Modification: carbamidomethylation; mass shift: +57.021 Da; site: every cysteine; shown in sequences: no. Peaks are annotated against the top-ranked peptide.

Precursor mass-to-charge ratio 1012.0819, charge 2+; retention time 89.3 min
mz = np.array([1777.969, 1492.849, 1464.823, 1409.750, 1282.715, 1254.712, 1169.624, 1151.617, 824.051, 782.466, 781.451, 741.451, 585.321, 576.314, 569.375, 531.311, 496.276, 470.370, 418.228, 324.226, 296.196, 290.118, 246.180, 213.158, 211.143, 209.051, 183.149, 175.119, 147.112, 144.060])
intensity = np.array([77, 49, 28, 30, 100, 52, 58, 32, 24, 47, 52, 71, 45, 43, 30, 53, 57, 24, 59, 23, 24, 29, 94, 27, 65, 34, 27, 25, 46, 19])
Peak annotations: 147.112 = y(1) +K, 246.180 = y(2) +V, 418.228 = y(4) +GD, 531.311 = y(5) +I, 741.451 = y(7) +PL, 569.375 = b(5), 781.451 = b(7) +PD, 1169.624 = b(11), 585.321 = b(11)^2, 1282.715 = b(12) +L, 1492.849 = b(14) +PL, 1777.969 = b(17) +IGD, 296.196 = b(3)-18, 1151.617 = b(11)-18, 576.314 = b(11)-18^2, 1254.712 = a(12), 183.149 = int LP-28, 211.143 = int LP, 324.226 = int LPL, 496.276 = int PLIGD
Peptide call: LTVVRPDGMISLPLIGDVK
Est. probability: 90%
Alternative assignments: n/a
Molecular formula: C91H159N23O26S | Monoisotopic mass: 2022.1547 Da | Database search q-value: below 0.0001 | Stretches of unproven order: L1-R5, P6-D7, G8-S11, P13-L14, G16-D17

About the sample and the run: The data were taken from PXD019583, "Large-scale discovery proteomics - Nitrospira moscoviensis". The sample analysed here came from Nitrospira moscoviensis. Sample details: run type: fraction series; strain: M-1; genome: NZ_CP011801.1; material: cells; medium: NOB mineral salts medium with nitrite; setting: membrane bioreactor, steady state; extract: soluble protein fraction, high pH reversed-phase fractionated; fraction: high pH fraction 8. Digestion enzyme: trypsin. The spectra were recorded on Q Exactive.